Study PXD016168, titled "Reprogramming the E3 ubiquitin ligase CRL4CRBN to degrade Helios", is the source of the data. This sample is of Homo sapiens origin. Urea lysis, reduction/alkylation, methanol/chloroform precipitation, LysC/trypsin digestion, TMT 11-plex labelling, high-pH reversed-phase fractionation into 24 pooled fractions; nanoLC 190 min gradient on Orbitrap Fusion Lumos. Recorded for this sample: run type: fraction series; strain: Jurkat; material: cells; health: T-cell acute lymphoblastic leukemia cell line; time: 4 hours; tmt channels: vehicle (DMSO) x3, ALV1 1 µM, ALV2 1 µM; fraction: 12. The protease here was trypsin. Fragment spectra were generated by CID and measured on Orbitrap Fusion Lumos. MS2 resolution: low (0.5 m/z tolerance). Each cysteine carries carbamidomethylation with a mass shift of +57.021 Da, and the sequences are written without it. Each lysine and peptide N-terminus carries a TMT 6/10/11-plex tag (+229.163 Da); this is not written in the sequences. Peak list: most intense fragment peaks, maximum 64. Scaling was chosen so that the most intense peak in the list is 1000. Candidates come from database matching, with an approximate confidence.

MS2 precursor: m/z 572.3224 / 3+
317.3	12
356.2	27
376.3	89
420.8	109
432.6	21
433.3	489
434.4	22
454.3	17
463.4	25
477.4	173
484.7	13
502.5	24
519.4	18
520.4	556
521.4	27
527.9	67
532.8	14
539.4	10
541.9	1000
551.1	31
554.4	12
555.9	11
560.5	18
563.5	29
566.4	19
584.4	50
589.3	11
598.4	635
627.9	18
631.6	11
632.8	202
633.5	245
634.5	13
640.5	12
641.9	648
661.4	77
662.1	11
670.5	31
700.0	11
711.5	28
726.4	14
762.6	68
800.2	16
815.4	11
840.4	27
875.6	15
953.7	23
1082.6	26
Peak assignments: b4(2+) 356.2 | y1 376.3 | b5(2+) 420.8 | y2 433.3 | y2 isotope 434.4 | b6(2+) 477.4 | y3 520.4 | y3 isotope 521.4 | b7(2+) 541.9 | b8(2+) 598.4 | b9-H2O(2+) 632.8 | y4 633.5 | y4 isotope 634.5 | b9(2+) 641.9 | b10-H2O(2+) 661.4 | b10(2+) 670.5 | b4 711.5 | y5 762.6 | b5 840.4 | y6 875.6 | b6 953.7 | b7 1082.6
Sequences that fit:
* SHWAELEISGK (confidence 0.99)
PTMs: only the fixed ones; Molecular formula: C72[13C]8H125N17[15N]2O22; Protein's organism: Homo sapiens